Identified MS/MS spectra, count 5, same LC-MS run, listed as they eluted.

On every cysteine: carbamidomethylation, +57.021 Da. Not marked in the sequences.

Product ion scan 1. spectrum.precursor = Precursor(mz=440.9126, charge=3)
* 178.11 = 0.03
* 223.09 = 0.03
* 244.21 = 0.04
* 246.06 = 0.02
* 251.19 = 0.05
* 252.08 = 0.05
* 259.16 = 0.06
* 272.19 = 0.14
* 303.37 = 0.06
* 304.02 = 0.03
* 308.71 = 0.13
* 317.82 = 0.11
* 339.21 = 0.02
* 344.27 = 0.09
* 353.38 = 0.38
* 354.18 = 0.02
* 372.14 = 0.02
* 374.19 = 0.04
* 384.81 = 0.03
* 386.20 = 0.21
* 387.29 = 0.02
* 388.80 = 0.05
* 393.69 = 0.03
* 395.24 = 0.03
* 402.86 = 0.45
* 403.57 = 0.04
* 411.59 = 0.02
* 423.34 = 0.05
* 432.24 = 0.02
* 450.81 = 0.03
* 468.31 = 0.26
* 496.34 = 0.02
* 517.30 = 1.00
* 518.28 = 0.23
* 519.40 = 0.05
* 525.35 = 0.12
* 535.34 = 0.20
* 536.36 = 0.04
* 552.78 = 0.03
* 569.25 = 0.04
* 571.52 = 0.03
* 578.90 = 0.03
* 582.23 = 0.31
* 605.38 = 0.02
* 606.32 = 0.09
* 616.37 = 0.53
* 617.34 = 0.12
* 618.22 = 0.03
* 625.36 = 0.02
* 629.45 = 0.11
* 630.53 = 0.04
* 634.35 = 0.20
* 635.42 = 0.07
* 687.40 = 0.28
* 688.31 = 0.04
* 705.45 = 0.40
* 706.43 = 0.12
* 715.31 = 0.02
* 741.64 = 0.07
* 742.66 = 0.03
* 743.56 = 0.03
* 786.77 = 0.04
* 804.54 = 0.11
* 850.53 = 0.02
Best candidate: AHGGIVVAVMNPR
ID confidence: 0.99
PTMs: none; Precursor error: +2.1 ppm; Cleavages seen: 7 of 12; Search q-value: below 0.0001; Precursor neutral mass: 1319.716 Da
Marked peaks:
* 178.11 = 0.03 "?"
* 223.09 = 0.03 "?"
* 244.21 = 0.04 "?"
* 246.06 = 0.02 "?"
* 251.19 = 0.05 "?"
* 252.08 = 0.05 "?"
* 259.16 = 0.06 "?"
* 272.19 = 0.14 "y2+"
* 303.37 = 0.06 "?"
* 304.02 = 0.03 "?"
* 308.71 = 0.13 "y5++ or b7-H2O++"
* 317.82 = 0.11 "b7++"
* 339.21 = 0.02 "?"
* 344.27 = 0.09 "y6++ or b8-H2O++"
* 353.38 = 0.38 "b8++"
* 354.18 = 0.02 "?"
* 372.14 = 0.02 "?"
* 374.19 = 0.04 "?"
* 384.81 = 0.03 "?"
* 386.20 = 0.21 "y3+"
* 387.29 = 0.02 "y3+ 13C"
* 388.80 = 0.05 "?"
* 393.69 = 0.03 "?"
* 395.24 = 0.03 "?"
* 402.86 = 0.45 "b9++"
* 403.57 = 0.04 "?"
* 411.59 = 0.02 "?"
* 423.34 = 0.05 "?"
* 432.24 = 0.02 "?"
* 450.81 = 0.03 "?"
* 468.31 = 0.26 "b10++"
* 496.34 = 0.02 "?"
* 517.30 = 1.00 "y4+"
* 518.28 = 0.23 "y4+ 13C"
* 519.40 = 0.05 "?"
* 525.35 = 0.12 "b11++"
* 535.34 = 0.20 "b6+"
* 536.36 = 0.04 "b6+ 13C"
* 552.78 = 0.03 "?"
* 569.25 = 0.04 "?"
* 571.52 = 0.03 "?"
* 578.90 = 0.03 "?"
* 582.23 = 0.31 "?"
* 605.38 = 0.02 "?"
* 606.32 = 0.09 "?"
* 616.37 = 0.53 "y5+"
* 617.34 = 0.12 "y5+ 13C"
* 618.22 = 0.03 "?"
* 625.36 = 0.02 "y12++"
* 629.45 = 0.11 "?"
* 630.53 = 0.04 "?"
* 634.35 = 0.20 "b7+"
* 635.42 = 0.07 "b7+ 13C"
* 687.40 = 0.28 "y6+"
* 688.31 = 0.04 "y6+ 13C"
* 705.45 = 0.40 "b8+"
* 706.43 = 0.12 "b8+ 13C"
* 715.31 = 0.02 "?"
* 741.64 = 0.07 "?"
* 742.66 = 0.03 "?"
* 743.56 = 0.03 "?"
* 786.77 = 0.04 "?"
* 804.54 = 0.11 "b9+"
* 850.53 = 0.02 "?"

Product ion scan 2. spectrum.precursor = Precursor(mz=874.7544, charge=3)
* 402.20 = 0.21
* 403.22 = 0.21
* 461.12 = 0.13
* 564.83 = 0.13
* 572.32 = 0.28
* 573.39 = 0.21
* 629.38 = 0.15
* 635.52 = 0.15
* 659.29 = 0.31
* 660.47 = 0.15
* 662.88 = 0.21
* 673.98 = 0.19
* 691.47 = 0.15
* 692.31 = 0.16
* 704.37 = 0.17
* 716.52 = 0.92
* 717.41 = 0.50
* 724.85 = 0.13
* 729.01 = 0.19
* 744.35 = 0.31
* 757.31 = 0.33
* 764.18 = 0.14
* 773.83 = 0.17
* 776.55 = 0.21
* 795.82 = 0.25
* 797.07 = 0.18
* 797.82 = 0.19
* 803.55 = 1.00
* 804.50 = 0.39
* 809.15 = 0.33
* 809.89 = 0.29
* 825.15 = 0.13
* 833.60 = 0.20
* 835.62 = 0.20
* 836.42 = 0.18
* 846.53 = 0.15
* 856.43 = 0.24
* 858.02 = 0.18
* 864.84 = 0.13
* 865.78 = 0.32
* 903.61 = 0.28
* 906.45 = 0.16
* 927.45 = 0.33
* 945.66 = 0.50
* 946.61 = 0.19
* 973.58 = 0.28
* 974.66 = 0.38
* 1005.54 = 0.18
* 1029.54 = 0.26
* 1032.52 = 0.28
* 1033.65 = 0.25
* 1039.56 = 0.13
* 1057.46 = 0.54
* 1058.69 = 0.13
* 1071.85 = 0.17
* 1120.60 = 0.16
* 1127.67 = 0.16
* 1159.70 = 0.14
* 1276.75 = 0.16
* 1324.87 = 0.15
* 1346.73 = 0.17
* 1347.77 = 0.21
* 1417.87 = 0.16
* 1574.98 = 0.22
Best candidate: FHQDKNTDNFVSALVAAHDKYAM
ID confidence: 0.90
PTMs: none; Precursor error: +3.1 ppm; Cleavages seen: 5 of 22; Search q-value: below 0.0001; Protein's organism: Cutibacterium granulosum; Precursor neutral mass: 2621.241 Da
Marked peaks:
* 402.20 = 0.21 "?"
* 403.22 = 0.21 "?"
* 461.12 = 0.13 "?"
* 564.83 = 0.13 "?"
* 572.32 = 0.28 "?"
* 573.39 = 0.21 "?"
* 629.38 = 0.15 "?"
* 635.52 = 0.15 "?"
* 659.29 = 0.31 "?"
* 660.47 = 0.15 "?"
* 662.88 = 0.21 "?"
* 673.98 = 0.19 "b11++"
* 691.47 = 0.15 "?"
* 692.31 = 0.16 "?"
* 704.37 = 0.17 "?"
* 716.52 = 0.92 "?"
* 717.41 = 0.50 "?"
* 724.85 = 0.13 "?"
* 729.01 = 0.19 "?"
* 744.35 = 0.31 "?"
* 757.31 = 0.33 "?"
* 764.18 = 0.14 "y6+"
* 773.83 = 0.17 "?"
* 776.55 = 0.21 "?"
* 795.82 = 0.25 "?"
* 797.07 = 0.18 "?"
* 797.82 = 0.19 "?"
* 803.55 = 1.00 "?"
* 804.50 = 0.39 "?"
* 809.15 = 0.33 "b14++"
* 809.89 = 0.29 "?"
* 825.15 = 0.13 "?"
* 833.60 = 0.20 "?"
* 835.62 = 0.20 "y7+"
* 836.42 = 0.18 "?"
* 846.53 = 0.15 "?"
* 856.43 = 0.24 "?"
* 858.02 = 0.18 "?"
* 864.84 = 0.13 "?"
* 865.78 = 0.32 "?"
* 903.61 = 0.28 "?"
* 906.45 = 0.16 "y8+"
* 927.45 = 0.33 "?"
* 945.66 = 0.50 "?"
* 946.61 = 0.19 "?"
* 973.58 = 0.28 "?"
* 974.66 = 0.38 "?"
* 1005.54 = 0.18 "y9+"
* 1029.54 = 0.26 "?"
* 1032.52 = 0.28 "?"
* 1033.65 = 0.25 "?"
* 1039.56 = 0.13 "?"
* 1057.46 = 0.54 "?"
* 1058.69 = 0.13 "?"
* 1071.85 = 0.17 "?"
* 1120.60 = 0.16 "?"
* 1127.67 = 0.16 "?"
* 1159.70 = 0.14 "?"
* 1276.75 = 0.16 "y12+"
* 1324.87 = 0.15 "?"
* 1346.73 = 0.17 "b11+"
* 1347.77 = 0.21 "?"
* 1417.87 = 0.16 "?"
* 1574.98 = 0.22 "?"

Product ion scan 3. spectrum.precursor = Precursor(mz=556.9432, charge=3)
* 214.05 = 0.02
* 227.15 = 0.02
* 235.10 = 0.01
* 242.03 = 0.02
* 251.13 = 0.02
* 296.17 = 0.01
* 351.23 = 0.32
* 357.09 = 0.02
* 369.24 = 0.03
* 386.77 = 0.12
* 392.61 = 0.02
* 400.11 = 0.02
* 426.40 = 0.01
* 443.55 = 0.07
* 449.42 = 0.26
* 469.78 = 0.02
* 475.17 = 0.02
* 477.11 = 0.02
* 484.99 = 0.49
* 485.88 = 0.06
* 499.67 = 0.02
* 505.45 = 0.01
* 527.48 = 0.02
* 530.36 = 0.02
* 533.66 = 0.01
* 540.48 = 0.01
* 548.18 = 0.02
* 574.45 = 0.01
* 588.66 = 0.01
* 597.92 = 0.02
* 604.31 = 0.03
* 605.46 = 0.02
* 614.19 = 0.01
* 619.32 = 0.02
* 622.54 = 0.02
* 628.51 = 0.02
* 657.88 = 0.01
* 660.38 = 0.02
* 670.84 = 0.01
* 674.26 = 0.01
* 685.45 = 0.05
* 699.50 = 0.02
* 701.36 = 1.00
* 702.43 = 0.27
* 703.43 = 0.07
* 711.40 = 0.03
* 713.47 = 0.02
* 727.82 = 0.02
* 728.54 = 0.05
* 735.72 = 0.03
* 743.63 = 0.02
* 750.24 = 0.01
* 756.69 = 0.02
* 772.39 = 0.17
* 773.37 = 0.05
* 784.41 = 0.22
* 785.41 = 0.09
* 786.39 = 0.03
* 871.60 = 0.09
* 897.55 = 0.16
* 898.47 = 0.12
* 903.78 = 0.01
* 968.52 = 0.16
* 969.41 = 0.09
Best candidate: AHFDVDVIAPENWR
ID confidence: 0.90
PTMs: none; Precursor error: +1.3 ppm; Cleavages seen: 5 of 13; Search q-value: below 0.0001; Precursor neutral mass: 1667.808 Da
Marked peaks:
* 214.05 = 0.02 "?"
* 227.15 = 0.02 "?"
* 235.10 = 0.01 "?"
* 242.03 = 0.02 "?"
* 251.13 = 0.02 "?"
* 296.17 = 0.01 "?"
* 351.23 = 0.32 "y5++"
* 357.09 = 0.02 "?"
* 369.24 = 0.03 "?"
* 386.77 = 0.12 "y6++"
* 392.61 = 0.02 "?"
* 400.11 = 0.02 "?"
* 426.40 = 0.01 "?"
* 443.55 = 0.07 "y7++"
* 449.42 = 0.26 "b8++"
* 469.78 = 0.02 "?"
* 475.17 = 0.02 "?"
* 477.11 = 0.02 "?"
* 484.99 = 0.49 "b9++"
* 485.88 = 0.06 "?"
* 499.67 = 0.02 "?"
* 505.45 = 0.01 "?"
* 527.48 = 0.02 "?"
* 530.36 = 0.02 "?"
* 533.66 = 0.01 "?"
* 540.48 = 0.01 "?"
* 548.18 = 0.02 "?"
* 574.45 = 0.01 "?"
* 588.66 = 0.01 "?"
* 597.92 = 0.02 "?"
* 604.31 = 0.03 "y4+"
* 605.46 = 0.02 "y4+ 13C"
* 614.19 = 0.01 "?"
* 619.32 = 0.02 "?"
* 622.54 = 0.02 "?"
* 628.51 = 0.02 "?"
* 657.88 = 0.01 "?"
* 660.38 = 0.02 "?"
* 670.84 = 0.01 "?"
* 674.26 = 0.01 "?"
* 685.45 = 0.05 "b6+"
* 699.50 = 0.02 "?"
* 701.36 = 1.00 "y5+"
* 702.43 = 0.27 "y5+ 13C"
* 703.43 = 0.07 "?"
* 711.40 = 0.03 "?"
* 713.47 = 0.02 "?"
* 727.82 = 0.02 "?"
* 728.54 = 0.05 "?"
* 735.72 = 0.03 "?"
* 743.63 = 0.02 "?"
* 750.24 = 0.01 "?"
* 756.69 = 0.02 "?"
* 772.39 = 0.17 "y6+"
* 773.37 = 0.05 "y6+ 13C"
* 784.41 = 0.22 "b7+"
* 785.41 = 0.09 "b7+ 13C"
* 786.39 = 0.03 "?"
* 871.60 = 0.09 "?"
* 897.55 = 0.16 "b8+"
* 898.47 = 0.12 "?"
* 903.78 = 0.01 "?"
* 968.52 = 0.16 "b9+"
* 969.41 = 0.09 "b9+ 13C"

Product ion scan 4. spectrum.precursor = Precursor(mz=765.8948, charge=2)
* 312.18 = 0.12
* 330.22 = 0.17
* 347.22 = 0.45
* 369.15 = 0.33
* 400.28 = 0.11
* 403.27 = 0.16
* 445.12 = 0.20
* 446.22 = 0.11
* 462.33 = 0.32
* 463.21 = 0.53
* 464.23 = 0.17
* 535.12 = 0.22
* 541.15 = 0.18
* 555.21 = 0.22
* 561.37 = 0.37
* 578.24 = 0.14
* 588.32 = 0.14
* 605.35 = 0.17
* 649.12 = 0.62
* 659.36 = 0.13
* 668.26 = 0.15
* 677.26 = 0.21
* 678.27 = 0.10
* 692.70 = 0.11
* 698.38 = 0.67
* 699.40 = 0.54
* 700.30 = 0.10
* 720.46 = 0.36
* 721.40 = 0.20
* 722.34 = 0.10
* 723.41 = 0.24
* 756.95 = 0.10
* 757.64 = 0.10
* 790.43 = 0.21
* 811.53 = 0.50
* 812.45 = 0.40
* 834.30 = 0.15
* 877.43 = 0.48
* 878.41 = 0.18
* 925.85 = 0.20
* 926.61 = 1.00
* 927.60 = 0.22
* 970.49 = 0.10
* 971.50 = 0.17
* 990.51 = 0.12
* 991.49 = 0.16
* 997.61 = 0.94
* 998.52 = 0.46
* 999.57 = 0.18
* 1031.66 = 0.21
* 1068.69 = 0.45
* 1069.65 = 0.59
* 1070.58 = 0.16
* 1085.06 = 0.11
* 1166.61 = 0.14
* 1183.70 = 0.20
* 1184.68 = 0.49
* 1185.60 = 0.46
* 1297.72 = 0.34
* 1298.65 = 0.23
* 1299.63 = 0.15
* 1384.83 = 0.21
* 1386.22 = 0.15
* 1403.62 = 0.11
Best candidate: FSLDAADLHVDLSK
ID confidence: 0.99
PTMs: none; Precursor error: +1.6 ppm; Cleavages seen: 12 of 13; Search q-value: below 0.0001; Protein's organism: Cutibacterium granulosum; Precursor neutral mass: 1529.775 Da
Marked peaks:
* 312.18 = 0.12 "?"
* 330.22 = 0.17 "b3-H2O+"
* 347.22 = 0.45 "y3+"
* 369.15 = 0.33 "?"
* 400.28 = 0.11 "?"
* 403.27 = 0.16 "?"
* 445.12 = 0.20 "?"
* 446.22 = 0.11 "?"
* 462.33 = 0.32 "y4+"
* 463.21 = 0.53 "b4+"
* 464.23 = 0.17 "b4+ 13C"
* 535.12 = 0.22 "?"
* 541.15 = 0.18 "?"
* 555.21 = 0.22 "?"
* 561.37 = 0.37 "y5+"
* 578.24 = 0.14 "?"
* 588.32 = 0.14 "?"
* 605.35 = 0.17 "b6+"
* 649.12 = 0.62 "y12++"
* 659.36 = 0.13 "?"
* 668.26 = 0.15 "?"
* 677.26 = 0.21 "?"
* 678.27 = 0.10 "?"
* 692.70 = 0.11 "?"
* 698.38 = 0.67 "y6+"
* 699.40 = 0.54 "?"
* 700.30 = 0.10 "?"
* 720.46 = 0.36 "b7+"
* 721.40 = 0.20 "b7+ 13C"
* 722.34 = 0.10 "?"
* 723.41 = 0.24 "?"
* 756.95 = 0.10 "precursor-H2O++"
* 757.64 = 0.10 "?"
* 790.43 = 0.21 "?"
* 811.53 = 0.50 "y7+"
* 812.45 = 0.40 "?"
* 834.30 = 0.15 "?"
* 877.43 = 0.48 "?"
* 878.41 = 0.18 "?"
* 925.85 = 0.20 "?"
* 926.61 = 1.00 "y8+"
* 927.60 = 0.22 "y8+ 13C"
* 970.49 = 0.10 "b9+"
* 971.50 = 0.17 "?"
* 990.51 = 0.12 "?"
* 991.49 = 0.16 "?"
* 997.61 = 0.94 "y9+"
* 998.52 = 0.46 "y9+ 13C"
* 999.57 = 0.18 "?"
* 1031.66 = 0.21 "?"
* 1068.69 = 0.45 "y10+"
* 1069.65 = 0.59 "b10+"
* 1070.58 = 0.16 "b10+ 13C"
* 1085.06 = 0.11 "?"
* 1166.61 = 0.14 "b11-H2O+ or y11-NH3+"
* 1183.70 = 0.20 "y11+"
* 1184.68 = 0.49 "b11+"
* 1185.60 = 0.46 "?"
* 1297.72 = 0.34 "b12+"
* 1298.65 = 0.23 "b12+ 13C"
* 1299.63 = 0.15 "?"
* 1384.83 = 0.21 "b13+"
* 1386.22 = 0.15 "?"
* 1403.62 = 0.11 "?"

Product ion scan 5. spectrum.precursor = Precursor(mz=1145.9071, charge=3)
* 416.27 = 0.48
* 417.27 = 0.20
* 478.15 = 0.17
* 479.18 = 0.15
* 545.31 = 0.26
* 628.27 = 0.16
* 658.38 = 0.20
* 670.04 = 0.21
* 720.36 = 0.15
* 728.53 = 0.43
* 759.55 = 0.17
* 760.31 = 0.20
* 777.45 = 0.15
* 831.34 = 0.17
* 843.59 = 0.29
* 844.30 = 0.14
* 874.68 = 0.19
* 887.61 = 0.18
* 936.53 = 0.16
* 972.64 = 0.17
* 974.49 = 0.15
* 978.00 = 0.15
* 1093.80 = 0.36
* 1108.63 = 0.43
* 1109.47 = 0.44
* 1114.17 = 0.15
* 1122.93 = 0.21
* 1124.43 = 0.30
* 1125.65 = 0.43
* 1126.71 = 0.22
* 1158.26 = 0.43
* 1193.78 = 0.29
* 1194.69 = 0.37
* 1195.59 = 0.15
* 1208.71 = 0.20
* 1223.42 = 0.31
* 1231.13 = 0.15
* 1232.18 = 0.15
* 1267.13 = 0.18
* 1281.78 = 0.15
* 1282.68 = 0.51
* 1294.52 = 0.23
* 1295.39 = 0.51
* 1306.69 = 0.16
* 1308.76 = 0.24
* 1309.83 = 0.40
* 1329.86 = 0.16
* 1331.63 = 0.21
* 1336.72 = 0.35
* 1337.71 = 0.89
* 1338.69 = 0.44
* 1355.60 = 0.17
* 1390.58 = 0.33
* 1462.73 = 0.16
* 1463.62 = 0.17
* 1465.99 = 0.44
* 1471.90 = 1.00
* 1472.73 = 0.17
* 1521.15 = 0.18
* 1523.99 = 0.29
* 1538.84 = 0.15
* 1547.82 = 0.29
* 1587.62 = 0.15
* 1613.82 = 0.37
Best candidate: LPGQVYSETFALEYGEETLTVHQDAIKPGSR
ID confidence: 0.90
PTMs: none; Precursor error: +0.0 ppm; Cleavages seen: 12 of 30; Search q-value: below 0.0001; Protein's organism: Cutibacterium granulosum; Precursor neutral mass: 3434.699 Da
Marked peaks:
* 416.27 = 0.48 "y4+"
* 417.27 = 0.20 "?"
* 478.15 = 0.17 "?"
* 479.18 = 0.15 "?"
* 545.31 = 0.26 "?"
* 628.27 = 0.16 "?"
* 658.38 = 0.20 "b6+"
* 670.04 = 0.21 "?"
* 720.36 = 0.15 "?"
* 728.53 = 0.43 "y7+"
* 759.55 = 0.17 "?"
* 760.31 = 0.20 "?"
* 777.45 = 0.15 "?"
* 831.34 = 0.17 "?"
* 843.59 = 0.29 "y8+"
* 844.30 = 0.14 "?"
* 874.68 = 0.19 "?"
* 887.61 = 0.18 "?"
* 936.53 = 0.16 "?"
* 972.64 = 0.17 "?"
* 974.49 = 0.15 "?"
* 978.00 = 0.15 "?"
* 1093.80 = 0.36 "?"
* 1108.63 = 0.43 "y10+"
* 1109.47 = 0.44 "?"
* 1114.17 = 0.15 "?"
* 1122.93 = 0.21 "?"
* 1124.43 = 0.30 "?"
* 1125.65 = 0.43 "?"
* 1126.71 = 0.22 "?"
* 1158.26 = 0.43 "?"
* 1193.78 = 0.29 "b11+"
* 1194.69 = 0.37 "?"
* 1195.59 = 0.15 "?"
* 1208.71 = 0.20 "?"
* 1223.42 = 0.31 "?"
* 1231.13 = 0.15 "y22++"
* 1232.18 = 0.15 "?"
* 1267.13 = 0.18 "?"
* 1281.78 = 0.15 "y23++"
* 1282.68 = 0.51 "?"
* 1294.52 = 0.23 "?"
* 1295.39 = 0.51 "?"
* 1306.69 = 0.16 "b12+"
* 1308.76 = 0.24 "y12+"
* 1309.83 = 0.40 "?"
* 1329.86 = 0.16 "?"
* 1331.63 = 0.21 "?"
* 1336.72 = 0.35 "?"
* 1337.71 = 0.89 "?"
* 1338.69 = 0.44 "?"
* 1355.60 = 0.17 "?"
* 1390.58 = 0.33 "b25++"
* 1462.73 = 0.16 "?"
* 1463.62 = 0.17 "?"
* 1465.99 = 0.44 "?"
* 1471.90 = 1.00 "?"
* 1472.73 = 0.17 "?"
* 1521.15 = 0.18 "y27++"
* 1523.99 = 0.29 "?"
* 1538.84 = 0.15 "?"
* 1547.82 = 0.29 "?"
* 1587.62 = 0.15 "?"
* 1613.82 = 0.37 "?"

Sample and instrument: Source species: Cutibacterium granulosum DSM 20700. Protein digestion was performed with trypsin. For these measurements the instrument was Orbitrap Fusion Lumos and fragmentation was done by CID. Low-resolution MS/MS; allow 0.5 m/z on fragment masses.